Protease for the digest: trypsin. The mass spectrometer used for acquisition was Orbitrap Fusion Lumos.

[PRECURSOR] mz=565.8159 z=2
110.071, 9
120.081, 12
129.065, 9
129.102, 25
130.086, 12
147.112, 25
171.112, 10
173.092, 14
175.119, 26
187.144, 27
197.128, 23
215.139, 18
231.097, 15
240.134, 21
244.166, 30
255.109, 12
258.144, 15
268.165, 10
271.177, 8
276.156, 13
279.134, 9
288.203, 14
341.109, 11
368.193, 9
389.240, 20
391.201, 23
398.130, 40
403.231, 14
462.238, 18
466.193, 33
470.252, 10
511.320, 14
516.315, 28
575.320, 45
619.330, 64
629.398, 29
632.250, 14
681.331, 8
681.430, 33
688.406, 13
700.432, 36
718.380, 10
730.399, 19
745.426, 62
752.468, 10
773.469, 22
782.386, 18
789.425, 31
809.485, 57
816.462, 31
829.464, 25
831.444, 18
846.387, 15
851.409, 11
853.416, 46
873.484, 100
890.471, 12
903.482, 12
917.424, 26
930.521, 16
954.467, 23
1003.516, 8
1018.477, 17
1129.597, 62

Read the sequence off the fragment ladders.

Precursor (2+) at m/z 565.8159: neutral mass 1129.617 Da.

y series read C-terminus first; origin at water plus a proton (19.018):
y1 147.112: +128.094 = K
y2 244.166: +97.054 = P
y3 391.201: +147.035 = M(+15.99)
y4 462.238: +71.037 = A
y5 575.320: +113.082 = L/I
y6 688.406: +113.086 = L/I
y7 745.426: +57.020 = G
y8 816.462: +71.036 = A
y9 873.484: +57.022 = G
The last y ion falls 257.14 short of MH+, which corresponds to a mass that would fit E + K, or R + T

That gives (257.14 Da)GAGLLAM[Oxidation]PK; these steps do not settle the rest. Mass does not tell L from I, so L stands for either.

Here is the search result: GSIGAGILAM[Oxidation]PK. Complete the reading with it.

GSI accounts for the 257.14 gap (calc. 257.138).
Total: 1129.617 Da calculated, 1129.617 Da from the precursor.

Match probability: 99%
Ion assignments:
147.112: y1
244.166: y2
391.201: y3
462.238: y4
575.320: y5
688.406: y6
745.426: y7
816.462: y8
873.484: y9
258.144: b3
129.102: y1-H2O
130.086: y1-NH3
511.320: y5-CH4SO
681.430: y7-CH4SO
752.468: y8-CH4SO
809.485: y9-CH4SO
240.134: b3-H2O
368.193: b5-H2O